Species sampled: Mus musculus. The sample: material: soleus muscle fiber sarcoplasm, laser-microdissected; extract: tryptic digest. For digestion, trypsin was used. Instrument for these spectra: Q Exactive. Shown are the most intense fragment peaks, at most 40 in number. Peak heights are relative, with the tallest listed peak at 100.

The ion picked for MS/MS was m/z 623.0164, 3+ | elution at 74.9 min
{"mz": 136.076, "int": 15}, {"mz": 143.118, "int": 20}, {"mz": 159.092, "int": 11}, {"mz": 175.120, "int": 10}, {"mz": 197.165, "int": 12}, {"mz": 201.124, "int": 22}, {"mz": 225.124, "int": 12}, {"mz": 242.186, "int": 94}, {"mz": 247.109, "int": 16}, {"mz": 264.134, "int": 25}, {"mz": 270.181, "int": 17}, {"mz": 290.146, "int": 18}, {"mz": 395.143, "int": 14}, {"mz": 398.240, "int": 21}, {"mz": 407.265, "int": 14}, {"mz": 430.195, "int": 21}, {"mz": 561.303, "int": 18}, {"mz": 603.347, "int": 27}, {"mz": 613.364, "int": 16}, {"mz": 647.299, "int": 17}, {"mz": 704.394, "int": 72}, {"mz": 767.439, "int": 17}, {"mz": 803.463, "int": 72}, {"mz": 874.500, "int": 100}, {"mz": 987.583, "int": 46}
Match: [Carbamidomethyl]-VIQYFATIAATGDLAKK
Posterior probability: 40%
Measured neutral mass: 1866.027 Da
Explained peaks:
803.463	y(8)
874.500	y(9) +A
987.583	y(10) +I
270.181	b(2) +[Carbamidomethyl]-VI
398.240	b(3) +Q
561.303	b(4) +Y
613.364	y(6)-H2O
242.186	a(2)
136.076	Imm-Y